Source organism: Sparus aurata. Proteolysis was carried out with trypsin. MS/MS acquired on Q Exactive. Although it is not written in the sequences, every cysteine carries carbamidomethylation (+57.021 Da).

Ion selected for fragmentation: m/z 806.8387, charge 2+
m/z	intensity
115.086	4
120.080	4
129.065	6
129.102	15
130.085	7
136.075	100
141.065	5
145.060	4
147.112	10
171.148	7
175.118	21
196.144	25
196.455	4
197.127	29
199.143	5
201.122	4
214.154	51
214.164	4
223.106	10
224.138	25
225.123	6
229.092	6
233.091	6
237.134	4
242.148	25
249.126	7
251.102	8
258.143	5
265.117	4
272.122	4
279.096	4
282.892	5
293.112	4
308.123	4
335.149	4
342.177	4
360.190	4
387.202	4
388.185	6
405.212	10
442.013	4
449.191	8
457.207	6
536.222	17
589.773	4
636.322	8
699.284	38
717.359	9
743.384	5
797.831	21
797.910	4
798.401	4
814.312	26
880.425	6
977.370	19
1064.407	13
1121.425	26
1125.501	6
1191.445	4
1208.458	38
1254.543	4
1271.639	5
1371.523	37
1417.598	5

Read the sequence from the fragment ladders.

Precursor m/z = 806.8387, charge = 2+, neutral mass = 1611.663 Da.

Stepping through the y ions from the C-terminus, beginning from water plus a proton (19.018):
y1 175.118: +156.100 = R
y2 335.149: +160.031 = C(+57.02)
y3 449.191: +114.042 = N
y4 536.222: +87.031 = S
y5 699.284: +163.062 = Y
y6 814.312: +115.028 = D
y7 977.370: +163.058 = Y
y8 1064.407: +87.037 = S
y9 1121.425: +57.018 = G
y10 1208.458: +87.033 = S
y11 1371.523: +163.065 = Y
From the last y ion to the whole peptide (MH+): 241.15 = a mass that would fit L/I + Q

b-ion ladder, read starting at the N-terminus, from a single proton (1.007):
b2 242.148: +241.141 = a mass that would fit L/I + Q
b3 405.212: +163.064 = Y

Combined: <gap 241.141>YSGSYDYSNCR. These steps give only the mass of each gap.

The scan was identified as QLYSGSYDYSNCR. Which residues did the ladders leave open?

241.141: QL, 241.143 by calculation
Its calculated mass is 1611.662 Da, and the precursor gives 1611.663.

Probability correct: 99%
Marked peaks:
136.075 → imm Y
214.154 → a2
1208.458 → y10
699.284 → y5
1371.523 → y11
1121.425 → y9
814.312 → y6
242.148 → b2
224.138 → b2-H2O
797.831 → parent-H2O++
175.118 → y1
977.370 → y7
536.222 → y4
1064.407 → y8
405.212 → b3
223.106 → internal YS-CO
251.102 → internal YS
449.191 → y3
388.185 → b3-NH3
233.091 → internal YS-H2O
225.123 → b2-NH3
145.060 → internal SG
335.149 → y2
308.123 → internal YSG
387.202 → b3-H2O
279.096 → internal YD